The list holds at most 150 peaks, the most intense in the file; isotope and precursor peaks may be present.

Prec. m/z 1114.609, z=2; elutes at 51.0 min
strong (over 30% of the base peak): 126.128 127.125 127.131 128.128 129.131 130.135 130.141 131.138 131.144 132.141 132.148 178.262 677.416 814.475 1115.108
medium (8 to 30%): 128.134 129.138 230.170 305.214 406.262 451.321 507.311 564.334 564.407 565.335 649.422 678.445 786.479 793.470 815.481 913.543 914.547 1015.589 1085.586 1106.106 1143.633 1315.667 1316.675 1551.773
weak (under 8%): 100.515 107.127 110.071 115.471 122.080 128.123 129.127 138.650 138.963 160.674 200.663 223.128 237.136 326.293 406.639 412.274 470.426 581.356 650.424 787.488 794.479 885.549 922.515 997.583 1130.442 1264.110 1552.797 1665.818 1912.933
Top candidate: (+304.21)-TTGLHVTEYEDNLK(+304.21)
Match probability: 0.99
Chemical formula: C86[13C]14H160N20[15N]4O32
Share of listed intensity explained: 83%
Bond coverage: 12 of 13
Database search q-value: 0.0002
From protein: Electron transfer flavoprotein-ubiquinone oxidoreductase, mitochondrial (Etfdh, Q921G7)
Species: Mus musculus
Measured neutral mass: 2227.203 Da
Order not fixed by the main ion series: T7-E8
Explained peaks: {"451.321": "y1", "564.407": "y2", "678.445": "y3", "793.470": "y4", "922.515": "y5", "1085.586": "y6", "1315.667": "y8", "406.262": "b1", "507.311": "b2", "564.334": "b3", "677.416": "b4", "814.475": "b5", "913.543": "b6", "1143.633": "b8", "649.422": "a4", "786.479": "a5", "885.549": "a6", "1106.106": "p-NH3²⁺", "237.136": "int HV", "110.071": "imm. H", "305.214": "whole tag", "126.128": "reporter", "127.125": "reporter", "127.131": "reporter", "128.123": "reporter", "128.128": "reporter", "128.134": "reporter", "129.127": "reporter", "129.131": "reporter", "129.138": "reporter", "130.135": "reporter", "130.141": "reporter", "131.138": "reporter", "131.144": "reporter", "132.141": "reporter", "132.148": "reporter", "565.335": "b3 isotope", "650.424": "a4 isotope", "787.488": "a5 isotope", "794.479": "y4 isotope", "815.481": "b5 isotope", "914.547": "b6 isotope", "1316.675": "y8 isotope"}

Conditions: The sample was obtained from Mus musculus. Sample conditions: material: heart. enzyme=trypsin. Acquisition: HCD on Orbitrap Fusion Lumos.